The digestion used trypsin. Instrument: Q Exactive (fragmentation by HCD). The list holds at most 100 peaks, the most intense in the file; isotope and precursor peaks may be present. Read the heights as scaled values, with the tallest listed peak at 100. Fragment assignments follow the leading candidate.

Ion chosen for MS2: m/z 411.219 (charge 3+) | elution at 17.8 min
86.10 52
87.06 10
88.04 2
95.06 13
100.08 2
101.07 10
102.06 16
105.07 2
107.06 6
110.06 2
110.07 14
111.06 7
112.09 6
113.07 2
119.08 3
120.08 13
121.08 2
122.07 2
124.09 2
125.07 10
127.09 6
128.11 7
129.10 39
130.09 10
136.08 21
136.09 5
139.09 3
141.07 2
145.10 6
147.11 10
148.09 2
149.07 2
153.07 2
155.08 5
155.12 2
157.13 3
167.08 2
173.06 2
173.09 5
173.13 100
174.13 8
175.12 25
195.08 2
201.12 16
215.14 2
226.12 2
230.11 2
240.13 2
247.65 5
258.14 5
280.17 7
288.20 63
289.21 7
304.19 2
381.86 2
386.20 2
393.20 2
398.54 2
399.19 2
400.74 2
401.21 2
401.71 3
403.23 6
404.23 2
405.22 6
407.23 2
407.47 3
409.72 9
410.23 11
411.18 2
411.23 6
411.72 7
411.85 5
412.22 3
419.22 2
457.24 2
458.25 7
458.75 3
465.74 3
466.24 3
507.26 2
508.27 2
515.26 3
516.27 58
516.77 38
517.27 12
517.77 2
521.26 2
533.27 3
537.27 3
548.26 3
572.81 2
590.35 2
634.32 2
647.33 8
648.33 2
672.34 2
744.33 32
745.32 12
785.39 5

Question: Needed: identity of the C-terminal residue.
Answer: It is arginine (R).

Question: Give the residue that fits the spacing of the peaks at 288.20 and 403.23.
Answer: With a residue mass of 115.03, aspartate (D) matches the gap of 115.03.

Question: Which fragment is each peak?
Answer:
imm(L/I)	86.10
imm(D)	88.04
imm(Q)	101.07
imm(R-NH3)	112.09
a2	173.13
a2 iso1	174.13
y1	175.12
b2	201.12
int(IT)	215.14
int(TQ)	230.11
y4++	280.17
y2	288.20
y2 iso1	289.21
y3-NH3	386.20
y3	403.23
y3 iso1	404.23
prec-H2O+++	405.22
y7++	465.74
y7++ iso1	466.24
y8-H2O++	507.26
y8++	516.27
y8++ iso1	516.77
y8++ iso2	517.27
y8++ iso3	517.77
y9++	572.81
y6-NH3	785.39

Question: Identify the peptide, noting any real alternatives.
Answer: SITQQDRDLR
Posterior probability: 99%

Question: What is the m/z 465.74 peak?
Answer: Peak m/z 465.74 -> y7++: the last 7 residues (QQDRDLR), charge 2+.